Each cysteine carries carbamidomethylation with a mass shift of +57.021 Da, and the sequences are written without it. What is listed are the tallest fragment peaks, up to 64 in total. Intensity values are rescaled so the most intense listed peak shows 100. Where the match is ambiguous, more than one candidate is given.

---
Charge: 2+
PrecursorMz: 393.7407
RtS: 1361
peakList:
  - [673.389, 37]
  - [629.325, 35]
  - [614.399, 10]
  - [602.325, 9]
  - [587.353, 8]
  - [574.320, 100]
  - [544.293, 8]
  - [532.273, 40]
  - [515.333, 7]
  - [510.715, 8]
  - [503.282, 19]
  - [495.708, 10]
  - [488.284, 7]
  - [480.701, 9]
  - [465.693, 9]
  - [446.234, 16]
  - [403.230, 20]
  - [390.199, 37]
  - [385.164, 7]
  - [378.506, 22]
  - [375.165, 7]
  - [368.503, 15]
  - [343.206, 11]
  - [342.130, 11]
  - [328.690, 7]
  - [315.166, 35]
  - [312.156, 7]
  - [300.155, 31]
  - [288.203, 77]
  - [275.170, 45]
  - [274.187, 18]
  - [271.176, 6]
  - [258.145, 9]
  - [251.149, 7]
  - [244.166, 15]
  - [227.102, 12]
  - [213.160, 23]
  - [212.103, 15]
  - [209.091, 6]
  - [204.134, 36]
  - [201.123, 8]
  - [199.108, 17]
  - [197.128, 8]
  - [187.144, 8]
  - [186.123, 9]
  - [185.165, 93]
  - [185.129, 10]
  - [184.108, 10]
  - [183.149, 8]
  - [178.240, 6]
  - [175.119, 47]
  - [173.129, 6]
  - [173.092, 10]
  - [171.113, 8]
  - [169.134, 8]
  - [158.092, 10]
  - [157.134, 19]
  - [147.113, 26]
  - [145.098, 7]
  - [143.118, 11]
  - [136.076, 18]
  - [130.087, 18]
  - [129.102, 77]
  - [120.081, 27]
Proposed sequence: IVALDAGK (99%)
Modifications: none | Formula: C35H63N9O11 | Explained intensity: 44% | Bonds covered: 7 of 7 | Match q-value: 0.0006 | Protein: CoA enzyme activase (Moth_1743, Q2RHP5) | Residues: 16-23 | Organism: Moorella thermoacetica | Measured neutral mass: 785.467 Da | Residues whose order the peaks leave open: none
Fragment matches:
- y6, 574.32
- a2, 185.17
- y1-18, 129.10
- y3, 275.17
- y4, 390.20
- y7, 673.39
- y2, 204.13
- int ALD, 300.16
- y1, 147.11
- b2, 213.16
- y5, 503.28
- y1-17, 130.09
- y2-18, 186.12
- y3-17, 258.15

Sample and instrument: The specimen is from Moorella thermoacetica ATCC 39073. The sample: strain: ATCC 39073. Enzyme: trypsin. The fragmentation method was HCD, and the measurements were made on Orbitrap Fusion Lumos.